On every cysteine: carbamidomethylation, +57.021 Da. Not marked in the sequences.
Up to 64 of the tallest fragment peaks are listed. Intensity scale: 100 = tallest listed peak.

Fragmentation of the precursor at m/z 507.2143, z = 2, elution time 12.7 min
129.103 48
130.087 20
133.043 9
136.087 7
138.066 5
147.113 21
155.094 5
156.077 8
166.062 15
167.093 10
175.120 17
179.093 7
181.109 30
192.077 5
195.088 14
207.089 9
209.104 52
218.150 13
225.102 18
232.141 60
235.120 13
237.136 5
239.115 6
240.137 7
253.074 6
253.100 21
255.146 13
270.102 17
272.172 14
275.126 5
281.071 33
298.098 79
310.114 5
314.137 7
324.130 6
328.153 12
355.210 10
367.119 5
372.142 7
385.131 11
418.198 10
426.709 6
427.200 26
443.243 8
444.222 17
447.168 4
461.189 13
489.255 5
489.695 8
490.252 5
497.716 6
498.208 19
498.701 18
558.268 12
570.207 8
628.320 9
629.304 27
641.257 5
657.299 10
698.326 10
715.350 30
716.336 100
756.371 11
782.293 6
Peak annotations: 175.120 y1 +R; 232.141 y2 +G; 444.222 y4 +PN[+0.9840]; 558.268 y5 +N; 629.304 y6 +A; 716.336 y7 +S; 427.200 y8²⁺ +H; 298.098 b2 +CH; 385.131 b3 +S; 570.207 b5 +AN; 782.293 b7 +PN[+0.9840]; 698.326 y7-H2O; 418.198 y8-H2O²⁺; 367.119 b3-H2O; 133.043 a1; 270.102 a2; 498.208 p-H2O²⁺; 498.701 p-NH3²⁺; 207.089 int(HS-H2O); 225.102 int(HS)
Peptide candidates:
* CHSANPN[+0.9840]GR: near certain
Mass error: -0.4 ppm
Matched intensity: 47%
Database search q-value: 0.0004
Species: Dicentrarchus labrax
Observed mass: 1012.414 Da
Stretches of unproven order: P6-N7

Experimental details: The biological source of the sample is Dicentrarchus labrax. Experimental condition: material: blood serum. Digestion enzyme: trypsin. The instrument in this experiment was Orbitrap Exploris 480.